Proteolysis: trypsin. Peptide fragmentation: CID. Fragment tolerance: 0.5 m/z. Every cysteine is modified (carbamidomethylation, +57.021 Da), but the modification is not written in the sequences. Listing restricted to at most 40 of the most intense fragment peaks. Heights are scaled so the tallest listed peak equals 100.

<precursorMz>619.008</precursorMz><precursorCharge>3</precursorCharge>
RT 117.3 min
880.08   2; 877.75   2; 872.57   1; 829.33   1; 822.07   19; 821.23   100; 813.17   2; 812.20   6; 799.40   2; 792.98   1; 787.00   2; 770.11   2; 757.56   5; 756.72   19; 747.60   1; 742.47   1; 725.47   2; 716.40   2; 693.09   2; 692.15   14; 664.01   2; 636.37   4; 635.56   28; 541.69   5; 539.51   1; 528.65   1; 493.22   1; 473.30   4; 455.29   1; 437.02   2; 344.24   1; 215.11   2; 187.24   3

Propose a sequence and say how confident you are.
  TLEELGVGALFHDIGKR, 99%

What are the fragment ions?
m/z 187.24: a2
m/z 215.11: b2
m/z 635.56: y12 2+
m/z 692.15: y13 2+ or b13 2+
m/z 725.47: y6
m/z 756.72: y14 2+
m/z 799.40: b8
m/z 821.23: y15 2+

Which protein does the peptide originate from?
HD family phosphohydrolase (AZI87_14175, A0A161PAW6, Bdellovibrio bacteriovorus), residues 170 to 186 (not unique: other genes encoding it, 3).

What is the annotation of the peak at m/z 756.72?
m/z 756.72 is labelled y14 2+, which refers to the last 14 residues (ELGVGALFHDIGKR), charge 2+.

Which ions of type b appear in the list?
b2 and b8.